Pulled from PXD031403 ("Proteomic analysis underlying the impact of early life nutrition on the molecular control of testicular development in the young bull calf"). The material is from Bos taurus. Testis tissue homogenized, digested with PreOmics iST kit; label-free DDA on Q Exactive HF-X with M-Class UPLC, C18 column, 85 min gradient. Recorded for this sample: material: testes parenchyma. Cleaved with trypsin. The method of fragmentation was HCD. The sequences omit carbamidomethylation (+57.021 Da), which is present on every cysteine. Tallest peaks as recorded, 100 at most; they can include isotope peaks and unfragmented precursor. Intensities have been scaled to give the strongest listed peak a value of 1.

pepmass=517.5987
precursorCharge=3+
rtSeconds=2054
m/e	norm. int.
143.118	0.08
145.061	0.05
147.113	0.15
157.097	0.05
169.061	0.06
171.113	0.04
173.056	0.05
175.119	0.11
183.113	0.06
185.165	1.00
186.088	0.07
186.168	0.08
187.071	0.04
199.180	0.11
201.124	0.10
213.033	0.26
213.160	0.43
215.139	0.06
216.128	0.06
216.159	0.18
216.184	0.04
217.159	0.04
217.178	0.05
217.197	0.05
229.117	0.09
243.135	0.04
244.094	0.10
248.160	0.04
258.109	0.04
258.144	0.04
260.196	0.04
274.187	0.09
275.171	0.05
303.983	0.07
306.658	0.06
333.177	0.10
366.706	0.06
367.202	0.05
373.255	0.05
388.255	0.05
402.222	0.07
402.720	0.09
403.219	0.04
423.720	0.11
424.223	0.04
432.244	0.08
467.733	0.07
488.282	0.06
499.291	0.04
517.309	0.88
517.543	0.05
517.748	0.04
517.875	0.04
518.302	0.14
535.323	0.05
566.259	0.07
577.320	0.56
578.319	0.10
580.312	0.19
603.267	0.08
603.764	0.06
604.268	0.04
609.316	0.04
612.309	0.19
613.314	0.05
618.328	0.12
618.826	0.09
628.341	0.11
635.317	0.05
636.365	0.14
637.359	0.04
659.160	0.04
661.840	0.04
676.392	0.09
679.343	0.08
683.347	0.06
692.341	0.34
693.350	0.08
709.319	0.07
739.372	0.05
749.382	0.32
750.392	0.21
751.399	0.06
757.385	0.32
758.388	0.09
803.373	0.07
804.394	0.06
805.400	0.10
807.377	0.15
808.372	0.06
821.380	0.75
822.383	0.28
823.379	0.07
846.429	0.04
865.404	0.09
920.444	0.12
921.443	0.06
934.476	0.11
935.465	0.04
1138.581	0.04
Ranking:
1. LDSPPGTSLAPSGHSK (0.90)
Formula: C66H107N19O24
Precursor neutral mass: 1549.774 Da
Annotation: y6 at 612.309, y1 at 147.113, y13^2 at 618.328, y7-H2O^2 at 333.177, a2 at 201.124, y13^2 iso1 at 618.826, b2 at 229.117, y7 at 683.347, y6^2 at 306.658, y6 iso1 at 613.314, y12 at 1138.581, y14^2 at 661.840, y13-H2O^2 at 609.316
Apparently also in the isolation window: VLEGM[+15.9949]DVVR [z=2] - y1 at 175.119, b2 at 213.160, y2 at 274.187, y3 at 373.255, y4 at 488.282, y5 at 635.317, y6 at 692.341, y7 at 821.380